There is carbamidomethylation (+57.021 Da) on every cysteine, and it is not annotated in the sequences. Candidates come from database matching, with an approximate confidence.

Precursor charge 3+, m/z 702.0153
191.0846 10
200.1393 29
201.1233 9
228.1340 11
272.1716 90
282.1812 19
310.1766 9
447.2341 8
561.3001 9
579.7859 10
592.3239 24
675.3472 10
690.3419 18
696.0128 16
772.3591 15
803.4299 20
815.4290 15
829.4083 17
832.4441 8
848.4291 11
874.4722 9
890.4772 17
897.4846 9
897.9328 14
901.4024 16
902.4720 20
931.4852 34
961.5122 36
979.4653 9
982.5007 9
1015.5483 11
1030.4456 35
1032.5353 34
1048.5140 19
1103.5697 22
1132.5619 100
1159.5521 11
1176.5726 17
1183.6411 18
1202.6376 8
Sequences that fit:
* RNVESGEEELASKLDHYK, 99%
Elemental formula: C89H142N26O33
Monoisotopic mass: 2103.0233 Da
Precursor error: +0.4 ppm
Matched intensity: 25%
Bond coverage: 9 of 17
From protein: Serine/threonine-protein phosphatase PGAM5, mitochondrial (PGAM5, Q96HS1)
Species: Homo sapiens
Stretches of unproven order: R1-E7, S12-K13, L14-D15
Interpreted peaks: 310.1766 (y2); 447.2341 (y3); 675.3472 (y5); 696.0128 (parent-18^3); 772.3591 (b7); 829.4083 (b15^2); 890.4772 (y7); 897.9328 (b16^2); 901.4024 (b8); 961.5122 (y8); 979.4653 (b17^2); 1030.4456 (b9)

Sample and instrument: The specimen is from Homo sapiens. Sample details: strain: HEK293T; material: cells. The protease here was trypsin. Precursors were fragmented using HCD.